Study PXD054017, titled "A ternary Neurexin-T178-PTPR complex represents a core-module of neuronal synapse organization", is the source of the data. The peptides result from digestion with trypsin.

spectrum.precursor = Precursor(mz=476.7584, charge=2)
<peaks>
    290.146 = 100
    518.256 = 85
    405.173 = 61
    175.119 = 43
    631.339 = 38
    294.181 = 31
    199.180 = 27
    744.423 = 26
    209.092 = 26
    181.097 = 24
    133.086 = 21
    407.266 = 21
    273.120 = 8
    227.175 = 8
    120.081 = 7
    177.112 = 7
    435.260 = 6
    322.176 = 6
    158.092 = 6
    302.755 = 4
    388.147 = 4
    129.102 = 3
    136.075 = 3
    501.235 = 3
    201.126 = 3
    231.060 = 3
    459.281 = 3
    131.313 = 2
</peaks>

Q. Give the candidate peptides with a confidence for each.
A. [-17.0265]-QPLLLDDR
Conf.: 0.99

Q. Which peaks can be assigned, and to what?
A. [(158.092, "y1-17"), (175.119, "y1"), (181.097, "a2"), (199.180, "internal-LL-28"), (209.092, "b2"), (227.175, "internal-LL"), (231.060, "internal-DD"), (273.120, "y2-17"), (290.146, "y2"), (294.181, "a3"), (322.176, "b3"), (388.147, "y3-17"), (405.173, "y3"), (407.266, "a4"), (435.260, "b4"), (501.235, "y4-17"), (518.256, "y4"), (631.339, "y5"), (744.423, "y6")]

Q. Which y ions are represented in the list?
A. y1, y2, y3, y4, y5 and y6.

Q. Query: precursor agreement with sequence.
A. The theoretical value, m/z 476.7585, yields a relative error of -0.3 ppm.

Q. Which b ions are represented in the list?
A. b2, b3 and b4.